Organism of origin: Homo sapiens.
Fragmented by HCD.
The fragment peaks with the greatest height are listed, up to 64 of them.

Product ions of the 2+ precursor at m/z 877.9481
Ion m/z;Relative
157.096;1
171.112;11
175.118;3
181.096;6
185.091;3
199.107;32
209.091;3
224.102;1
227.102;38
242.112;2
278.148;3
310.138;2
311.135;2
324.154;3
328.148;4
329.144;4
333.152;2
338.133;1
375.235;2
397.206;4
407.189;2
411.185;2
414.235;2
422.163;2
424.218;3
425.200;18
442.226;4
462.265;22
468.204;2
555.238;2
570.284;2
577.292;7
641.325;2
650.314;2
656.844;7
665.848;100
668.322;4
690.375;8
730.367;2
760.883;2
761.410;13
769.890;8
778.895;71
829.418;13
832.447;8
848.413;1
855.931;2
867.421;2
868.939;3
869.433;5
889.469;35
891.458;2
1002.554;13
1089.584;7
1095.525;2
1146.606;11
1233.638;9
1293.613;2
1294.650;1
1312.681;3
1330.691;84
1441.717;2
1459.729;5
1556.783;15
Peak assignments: 175.118 (y1 +R) | 375.235 (y3 +SL) | 462.265 (y4 +S) | 577.292 (y5 +D) | 690.375 (y6 +L) | 761.410 (y7 +A) | 832.447 (y8 +A) | 889.469 (y9 +G) | 1002.554 (y10 +L) | 1089.584 (y11 +S) | 1146.606 (y12 +G) | 1233.638 (y13 +S) | 1330.691 (y14 +P) | 665.848 (y14^2) | 1459.729 (y15 +E) | 730.367 (y15^2) | 1556.783 (y16 +P) | 778.895 (y16^2) | 829.418 (y17^2 +T) | 199.107 (b2 +PT) | 425.200 (b4 +PE) | 1293.613 (b14) | 1312.681 (y14-18) | 656.844 (y14-18^2) | 1441.717 (y15-18) | 769.890 (y16-18^2) | 181.096 (b2-18) | 278.148 (b3-18) | 407.189 (b4-18) | 848.413 (b9-18) | 171.112 (a2) | 397.206 (a4) | 868.939 (precursor-18^2) | 869.433 (precursor-17^2) | 157.096 (int PS-28) | 185.091 (int PS) | 209.091 (int PE-18) | 224.102 (int PSG-18) | 227.102 (int PE) | 242.112 (int PSG) | 310.138 (int TPE-18) | 324.154 (int PEP) | 328.148 (int TPE) | 329.144 (int PSGS) | 411.185 (int PEPS) | 442.226 (int PSGSL) | 468.204 (int PEPSG) | 555.238 (int PEPSGS)
Match: PTPEPSGSLGAALDSSLR
Chance of being right: 0.99
Modified residues: none
Molecular formula: C74H123N21O28
Calculated monoisotopic mass: 1753.8846 Da
Protein: Tetratricopeptide repeat protein 9B (TTC9B, Q8N6N2)
Protein positions: 46-63
Neutral mass: 1753.882 Da